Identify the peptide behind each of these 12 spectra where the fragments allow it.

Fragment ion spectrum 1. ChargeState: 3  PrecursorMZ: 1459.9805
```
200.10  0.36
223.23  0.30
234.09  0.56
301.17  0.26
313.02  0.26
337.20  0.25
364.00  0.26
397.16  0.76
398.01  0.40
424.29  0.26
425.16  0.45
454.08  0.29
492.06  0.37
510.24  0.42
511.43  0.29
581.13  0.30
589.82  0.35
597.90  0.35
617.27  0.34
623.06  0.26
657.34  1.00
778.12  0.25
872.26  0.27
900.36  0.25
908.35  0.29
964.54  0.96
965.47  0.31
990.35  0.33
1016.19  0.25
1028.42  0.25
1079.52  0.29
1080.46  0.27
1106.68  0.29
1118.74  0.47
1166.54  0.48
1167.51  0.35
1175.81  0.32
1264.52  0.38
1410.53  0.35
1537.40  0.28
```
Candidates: unknown

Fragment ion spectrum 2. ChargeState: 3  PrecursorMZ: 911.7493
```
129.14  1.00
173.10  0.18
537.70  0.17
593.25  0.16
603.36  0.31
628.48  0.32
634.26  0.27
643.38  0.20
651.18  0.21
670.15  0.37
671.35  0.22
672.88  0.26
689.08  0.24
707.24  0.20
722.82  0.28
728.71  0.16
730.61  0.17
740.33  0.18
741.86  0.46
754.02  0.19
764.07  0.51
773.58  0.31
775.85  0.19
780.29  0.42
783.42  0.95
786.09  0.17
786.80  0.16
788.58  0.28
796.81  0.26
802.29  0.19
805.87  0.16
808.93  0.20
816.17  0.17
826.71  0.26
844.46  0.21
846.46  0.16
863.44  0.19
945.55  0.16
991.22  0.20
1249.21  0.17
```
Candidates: none found

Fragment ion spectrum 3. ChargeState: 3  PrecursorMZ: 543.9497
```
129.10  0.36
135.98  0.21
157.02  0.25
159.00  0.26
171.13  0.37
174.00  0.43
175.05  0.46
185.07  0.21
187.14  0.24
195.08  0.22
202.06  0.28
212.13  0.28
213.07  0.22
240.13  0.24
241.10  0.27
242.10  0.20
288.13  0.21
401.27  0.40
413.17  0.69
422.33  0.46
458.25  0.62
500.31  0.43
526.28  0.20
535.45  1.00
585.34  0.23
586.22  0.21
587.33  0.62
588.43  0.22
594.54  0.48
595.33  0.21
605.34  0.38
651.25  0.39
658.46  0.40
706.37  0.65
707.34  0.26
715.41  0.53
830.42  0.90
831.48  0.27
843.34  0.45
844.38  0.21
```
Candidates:
* M(ox)ITT(ph)SGVKKAILDR with an M+1 precursor, probability 50%
* M(ox)IT(ph)TSGVKKAILDR with an M+1 precursor, probability 20%
* M(ox)ITTS(ph)GVKKAILDR with an M+1 precursor, probability 15%
* anything else, probability 15%
These differ only in where the modification sits.
Source protein: Origin recognition complex subunit 6 (Orc6, Q9WUJ8)
Labelled peaks under the best match: 587.33: y5; 715.41: y6; 422.33: y7++; 175.05: y1; 843.34: y7; 500.31: y9++; 202.06: y3++; 157.02: y1-H2O; 585.34: y11-H3PO4++; 588.43: y5 isotope; 844.38: y7 isotope

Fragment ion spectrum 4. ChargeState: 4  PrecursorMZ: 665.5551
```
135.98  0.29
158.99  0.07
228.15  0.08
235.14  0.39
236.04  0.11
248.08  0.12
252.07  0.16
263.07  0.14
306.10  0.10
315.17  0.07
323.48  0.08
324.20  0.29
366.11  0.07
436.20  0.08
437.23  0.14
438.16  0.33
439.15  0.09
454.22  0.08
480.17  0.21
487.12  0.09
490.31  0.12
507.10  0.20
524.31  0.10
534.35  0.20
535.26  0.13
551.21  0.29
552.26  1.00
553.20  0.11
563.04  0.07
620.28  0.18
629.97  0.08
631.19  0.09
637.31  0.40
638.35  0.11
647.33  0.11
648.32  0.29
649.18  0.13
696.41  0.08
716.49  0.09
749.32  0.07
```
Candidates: none found

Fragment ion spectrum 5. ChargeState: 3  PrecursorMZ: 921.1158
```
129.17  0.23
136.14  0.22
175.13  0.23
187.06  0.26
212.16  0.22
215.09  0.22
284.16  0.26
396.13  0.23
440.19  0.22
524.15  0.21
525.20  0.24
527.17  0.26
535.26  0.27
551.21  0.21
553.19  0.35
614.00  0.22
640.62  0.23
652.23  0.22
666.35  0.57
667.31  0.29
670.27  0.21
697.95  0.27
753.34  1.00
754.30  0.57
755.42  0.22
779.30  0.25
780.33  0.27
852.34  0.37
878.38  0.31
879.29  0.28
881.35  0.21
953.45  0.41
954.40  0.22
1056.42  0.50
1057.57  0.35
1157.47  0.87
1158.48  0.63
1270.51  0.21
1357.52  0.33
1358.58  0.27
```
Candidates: no reliable match

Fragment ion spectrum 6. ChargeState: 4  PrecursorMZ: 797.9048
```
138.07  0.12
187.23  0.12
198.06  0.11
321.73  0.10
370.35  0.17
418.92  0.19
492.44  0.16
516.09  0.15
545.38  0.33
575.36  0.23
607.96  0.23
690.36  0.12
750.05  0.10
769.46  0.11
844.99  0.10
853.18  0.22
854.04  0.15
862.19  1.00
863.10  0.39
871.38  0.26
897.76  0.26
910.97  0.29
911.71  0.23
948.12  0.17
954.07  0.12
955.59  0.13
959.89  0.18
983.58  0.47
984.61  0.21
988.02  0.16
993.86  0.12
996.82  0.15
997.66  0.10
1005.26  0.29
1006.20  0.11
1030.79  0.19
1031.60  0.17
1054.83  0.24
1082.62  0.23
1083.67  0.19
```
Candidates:
* LTSSRPPPFVNTAPQGGRKS(ph)PSRPNSSASK, probability 90%
Backbone bonds with an ion: 10 of 29; Source protein: Gap junction alpha-4 protein (Gja4, P28235); Order taken from the database: L1-R5, N11-A13, P14-K19, P21-R23, P24-K30
Labelled peaks: 862.19: y17-H3PO4++ or y16++; 983.58: b9; 545.38: b5; 1005.26: y20-H3PO4++; 910.97: y17++; 897.76: y18-H3PO4++; 607.96: y17+++; 1082.62: b10; 984.61: b9 isotope; 418.92: b8++; 1083.67: b10 isotope; 948.12: y19-H3PO4++; 370.35: b7++; 492.44: b9++; 516.09: y10++; 996.82: b19++; 955.59: a9; 187.23: a2; 690.36: y7; 321.73: b6++

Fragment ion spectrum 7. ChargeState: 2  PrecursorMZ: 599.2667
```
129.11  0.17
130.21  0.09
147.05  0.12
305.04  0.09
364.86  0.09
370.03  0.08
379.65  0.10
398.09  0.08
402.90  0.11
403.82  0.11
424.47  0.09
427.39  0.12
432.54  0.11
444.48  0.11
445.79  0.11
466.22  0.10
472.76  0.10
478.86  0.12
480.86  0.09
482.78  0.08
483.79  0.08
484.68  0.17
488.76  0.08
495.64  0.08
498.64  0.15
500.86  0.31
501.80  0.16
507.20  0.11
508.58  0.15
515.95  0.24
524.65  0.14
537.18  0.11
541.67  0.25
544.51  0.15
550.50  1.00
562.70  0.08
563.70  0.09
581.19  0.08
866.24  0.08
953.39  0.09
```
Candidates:
* S(ph)PSRPNSSASK, probability 85%
* SPS(ph)RPNSSASK, probability 10%
These differ only in where the modification sits.
Backbone bonds with an ion: 4 of 10; Source protein: Gap junction alpha-4 protein (Gja4, P28235); Order taken from the database: P2-S8
Labelled peaks under the best match: 550.50: parent-H3PO4++; 515.95: y10++; 129.11: y1-H2O; 147.05: y1; 507.20: b5-H3PO4; 953.39: b10-H3PO4; 305.04: y3; 482.78: b9++; 398.09: b8-H3PO4++; 866.24: b9-H3PO4

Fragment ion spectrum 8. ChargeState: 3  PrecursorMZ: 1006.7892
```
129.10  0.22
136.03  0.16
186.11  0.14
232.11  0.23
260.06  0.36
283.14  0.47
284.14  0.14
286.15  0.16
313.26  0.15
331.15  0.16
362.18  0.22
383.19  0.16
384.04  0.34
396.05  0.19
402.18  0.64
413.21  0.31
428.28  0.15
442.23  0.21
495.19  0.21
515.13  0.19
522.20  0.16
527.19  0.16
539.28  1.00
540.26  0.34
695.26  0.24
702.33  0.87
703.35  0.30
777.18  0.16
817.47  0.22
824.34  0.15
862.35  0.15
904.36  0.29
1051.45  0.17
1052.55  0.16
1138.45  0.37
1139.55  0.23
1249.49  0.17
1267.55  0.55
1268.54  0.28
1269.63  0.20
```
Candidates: no reliable match

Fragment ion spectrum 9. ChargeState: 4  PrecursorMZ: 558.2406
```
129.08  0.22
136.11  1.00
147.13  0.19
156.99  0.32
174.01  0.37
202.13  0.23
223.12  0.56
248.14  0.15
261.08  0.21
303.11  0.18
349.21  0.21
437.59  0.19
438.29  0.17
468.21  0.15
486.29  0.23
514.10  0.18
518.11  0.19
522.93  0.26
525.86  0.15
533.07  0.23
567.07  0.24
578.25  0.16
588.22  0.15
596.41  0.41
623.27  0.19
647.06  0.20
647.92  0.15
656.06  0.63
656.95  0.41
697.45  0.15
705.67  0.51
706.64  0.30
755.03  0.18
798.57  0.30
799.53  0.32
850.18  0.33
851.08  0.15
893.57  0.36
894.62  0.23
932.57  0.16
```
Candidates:
* NSY(ph)SCSVVHEGLHNHHTTK, probability 80%
* NS(ph)YSCSVVHEGLHNHHTTK, probability 10%
* NSYS(ph)CSVVHEGLHNHHTTK, probability 5%
These differ only in where the modification sits.
Labelled peaks under the best match: 656.06: y11++; 223.12: b3++; 705.67: y12++; 596.41: y16+++; 174.01: a2; 893.57: y16++; 850.18: y15++; 798.57: y14++; 522.93: y9++; 567.07: y15+++; 202.13: b2; 486.29: y4; 129.08: y1-H2O; 349.21: y3; 647.06: y11-H2O++; 623.27: y5; 437.59: y11+++ or y7++; 147.13: y1; 514.10: b4-H2O or y9-H2O++; 755.03: y13++; 932.57: b16-H2O++; 248.14: y2; 468.21: y4-H2O

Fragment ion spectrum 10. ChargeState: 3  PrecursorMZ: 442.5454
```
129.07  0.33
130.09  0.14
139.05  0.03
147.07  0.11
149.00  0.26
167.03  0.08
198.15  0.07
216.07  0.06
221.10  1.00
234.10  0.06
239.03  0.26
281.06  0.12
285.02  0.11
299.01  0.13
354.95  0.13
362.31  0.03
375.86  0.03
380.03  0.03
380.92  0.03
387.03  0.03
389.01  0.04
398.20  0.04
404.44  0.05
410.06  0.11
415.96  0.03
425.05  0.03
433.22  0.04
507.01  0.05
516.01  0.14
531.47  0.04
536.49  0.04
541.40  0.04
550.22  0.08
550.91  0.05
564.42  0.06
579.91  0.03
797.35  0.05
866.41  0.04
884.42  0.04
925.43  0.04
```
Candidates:
* S(ph)PSRPNSSASKK, probability 95%
Backbone bonds with an ion: 5 of 11; Source protein: Gap junction alpha-4 protein (Gja4, P28235); Order taken from the database: S3-S8, S10-K11
Labelled peaks: 129.07: y1-H2O; 354.95: b7-H3PO4++ or y10+++; 147.07: y1; 167.03: b2-H3PO4; 531.47: y10++; 433.22: y4; 866.41: b9-H3PO4; 398.20: b8-H3PO4++; 541.40: b11-H3PO4++; 362.31: y3; 579.91: y11++

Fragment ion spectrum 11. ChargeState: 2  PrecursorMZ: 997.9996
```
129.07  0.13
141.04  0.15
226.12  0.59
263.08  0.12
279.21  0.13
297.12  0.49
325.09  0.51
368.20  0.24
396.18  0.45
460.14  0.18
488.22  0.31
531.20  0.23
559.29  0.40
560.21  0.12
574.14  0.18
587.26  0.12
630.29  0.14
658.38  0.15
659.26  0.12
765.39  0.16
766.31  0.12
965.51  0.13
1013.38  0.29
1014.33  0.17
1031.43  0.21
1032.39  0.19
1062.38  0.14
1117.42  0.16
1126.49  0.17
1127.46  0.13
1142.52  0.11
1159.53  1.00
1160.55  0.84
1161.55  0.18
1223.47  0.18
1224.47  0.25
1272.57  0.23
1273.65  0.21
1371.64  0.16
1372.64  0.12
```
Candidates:
* APQVYVLPPPAEEM(ox)T(ph)KK with an M+1 precursor, probability 90%
Backbone bonds with an ion: 7 of 16; Source protein: Ig gamma-2A chain C region secreted form (P01864); Order taken from the database: A1-Q3, P10-K17
Labelled peaks: 297.12: b3; 396.18: b4; 559.29: b5; 368.20: a4; 531.20: a5; 1223.47: y10; 1126.49: y9; 141.04: a2; 658.38: b6; 630.29: a6; 129.07: y1-H2O; 965.51: b9; 1127.46: y9 isotope; 279.21: b3-H2O; 560.21: b5 isotope

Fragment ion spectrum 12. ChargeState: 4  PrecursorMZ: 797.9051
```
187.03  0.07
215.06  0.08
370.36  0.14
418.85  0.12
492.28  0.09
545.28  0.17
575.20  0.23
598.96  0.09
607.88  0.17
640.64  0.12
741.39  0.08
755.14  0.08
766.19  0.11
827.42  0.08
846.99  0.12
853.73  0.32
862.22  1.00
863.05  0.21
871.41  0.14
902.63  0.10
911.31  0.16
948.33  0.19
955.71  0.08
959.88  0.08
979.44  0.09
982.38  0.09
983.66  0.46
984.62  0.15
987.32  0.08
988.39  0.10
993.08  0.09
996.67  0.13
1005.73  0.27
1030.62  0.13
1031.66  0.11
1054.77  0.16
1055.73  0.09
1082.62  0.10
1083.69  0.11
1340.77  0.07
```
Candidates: no confident match

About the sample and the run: The sample originates from Mus musculus. The measurements were made on Orbitrap Fusion Lumos. Fragment m/z values are accurate only to about 0.5.